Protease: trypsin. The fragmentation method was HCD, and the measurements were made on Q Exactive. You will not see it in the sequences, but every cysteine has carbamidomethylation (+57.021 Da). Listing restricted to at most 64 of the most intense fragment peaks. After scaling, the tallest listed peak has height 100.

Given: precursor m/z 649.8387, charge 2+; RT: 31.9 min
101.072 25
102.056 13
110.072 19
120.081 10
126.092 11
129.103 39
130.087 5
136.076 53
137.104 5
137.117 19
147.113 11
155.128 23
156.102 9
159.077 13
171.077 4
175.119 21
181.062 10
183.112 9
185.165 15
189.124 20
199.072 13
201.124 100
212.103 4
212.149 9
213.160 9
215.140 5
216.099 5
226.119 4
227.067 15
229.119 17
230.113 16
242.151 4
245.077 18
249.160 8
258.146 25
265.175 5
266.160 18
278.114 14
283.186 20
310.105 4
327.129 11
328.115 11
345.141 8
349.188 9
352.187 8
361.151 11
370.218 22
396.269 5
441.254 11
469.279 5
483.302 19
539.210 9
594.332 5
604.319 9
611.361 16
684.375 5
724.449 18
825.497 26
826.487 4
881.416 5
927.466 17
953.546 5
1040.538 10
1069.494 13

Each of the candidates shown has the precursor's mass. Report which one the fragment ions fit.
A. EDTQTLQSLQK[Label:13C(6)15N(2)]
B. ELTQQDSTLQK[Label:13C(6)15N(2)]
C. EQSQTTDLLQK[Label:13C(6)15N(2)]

Answer: A (EDTQTLQSLQK[Label:13C(6)15N(2)]). b and y ions that find a matching peak: 9 for A, 3 for B and 5 for C.

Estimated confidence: secure, 99%
Fragment ions:
- immonium Q, 101.072
- a_1, 102.056
- y_1-H2O, 137.117
- y_1, 155.128
- b_2-H2O, 227.067
- b_2, 245.077
- y_2-H2O, 265.175
- y_2-NH3, 266.160
- y_2, 283.186
- int DTQ-H2O, 327.129
- b_3-H2O, 328.115
- int DTQ, 345.141
- y_3, 396.269
- y_4, 483.302
- y_5-NH3, 594.332
- y_5, 611.361
- y_6, 724.449
- y_7, 825.497
- y_8, 953.546